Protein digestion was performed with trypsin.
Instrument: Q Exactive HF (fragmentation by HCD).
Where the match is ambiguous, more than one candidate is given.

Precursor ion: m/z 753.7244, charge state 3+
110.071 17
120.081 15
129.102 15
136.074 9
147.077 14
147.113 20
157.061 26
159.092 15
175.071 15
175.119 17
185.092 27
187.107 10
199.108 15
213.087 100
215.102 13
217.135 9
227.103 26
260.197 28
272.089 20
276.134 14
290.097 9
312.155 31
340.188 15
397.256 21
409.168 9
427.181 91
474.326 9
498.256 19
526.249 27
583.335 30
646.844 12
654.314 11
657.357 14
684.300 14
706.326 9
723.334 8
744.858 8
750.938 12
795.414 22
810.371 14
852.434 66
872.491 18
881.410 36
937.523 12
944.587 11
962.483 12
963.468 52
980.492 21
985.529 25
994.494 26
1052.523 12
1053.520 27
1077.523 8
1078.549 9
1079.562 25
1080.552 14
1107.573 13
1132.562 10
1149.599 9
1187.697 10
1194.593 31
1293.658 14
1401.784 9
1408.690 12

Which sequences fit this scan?
SSDPEGWVDVDKNSGVITILK
Reliability: almost certain, 99%

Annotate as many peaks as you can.
147.113 is y1 | 260.197 is y2 | 474.326 is y4 | 944.587 is y9 | 1187.697 is y11 | 1401.784 is y13 | 750.938 is y14++ | 872.491 is y16++ | 985.529 is y18++ | 657.357 is y18+++ | 175.071 is b2 | 290.097 is b3 | 129.102 is y1-H2O | 157.061 is b2-H2O | 272.089 is b3-H2O | 147.077 is a2 | 159.092 is imm. W